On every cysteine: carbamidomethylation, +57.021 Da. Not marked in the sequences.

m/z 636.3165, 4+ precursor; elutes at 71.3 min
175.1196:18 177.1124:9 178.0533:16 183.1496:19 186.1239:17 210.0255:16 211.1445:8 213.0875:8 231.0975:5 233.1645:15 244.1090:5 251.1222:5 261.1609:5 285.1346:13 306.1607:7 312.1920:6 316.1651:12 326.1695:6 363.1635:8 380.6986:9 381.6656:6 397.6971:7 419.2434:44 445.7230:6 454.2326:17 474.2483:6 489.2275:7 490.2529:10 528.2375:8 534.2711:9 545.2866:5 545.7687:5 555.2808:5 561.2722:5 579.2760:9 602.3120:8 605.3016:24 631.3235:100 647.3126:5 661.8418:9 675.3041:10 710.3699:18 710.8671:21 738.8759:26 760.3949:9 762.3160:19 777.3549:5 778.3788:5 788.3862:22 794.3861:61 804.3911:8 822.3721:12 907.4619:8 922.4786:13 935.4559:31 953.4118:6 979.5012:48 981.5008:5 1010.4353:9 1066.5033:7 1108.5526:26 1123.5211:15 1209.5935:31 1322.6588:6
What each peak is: y1 175.1196, int PL-28 183.1496, int GK 186.1239, int PL 211.1445, int PD 213.0875, int TE 231.0975, a2 233.1645, int GW 244.1090, b2 261.1609, int FH 285.1346, y2 306.1607, int PLT 312.1920, y5^2 316.1651, int PDI 326.1695, y6^2 397.6971, y3 419.2434, int FFHG 489.2275, y8^2 490.2529, int FHGW 528.2375, y4 534.2711, b4 545.2866, y9-18^2 545.7687, b5 602.3120, y10^2 605.3016, y5 631.3235, y11^2 661.8418, y12^2 710.3699, y12^2 iso1 710.8671, y13^2 738.8759, a6 760.3949, y6-17 777.3549, b6 788.3862, y6 794.3861, y14^2 804.3911, a7 907.4619, y7 922.4786, b7 935.4559, y8 979.5012, b8 1066.5033, y9 1108.5526, b9 1123.5211, y10 1209.5935, y11 1322.6588
Proposed peptides:
  IFFHGWFMGPLTEGKYPDIMR (99%)
Modified residues: none; Formula: C122H172N28O28S2; Monoisotopic mass: 2541.2337 Da; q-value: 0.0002; Neutral mass: 2541.237 Da; Stretches of unproven order: I1-F2, F3-H4

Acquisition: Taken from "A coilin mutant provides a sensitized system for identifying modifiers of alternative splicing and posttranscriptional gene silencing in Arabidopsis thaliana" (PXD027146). Sample: Arabidopsis thaliana. The sample: strain: Col-0; material: seedlings; time: 2 weeks old. Digestion of the proteins employed trypsin. Instrument: Q Exactive, HCD.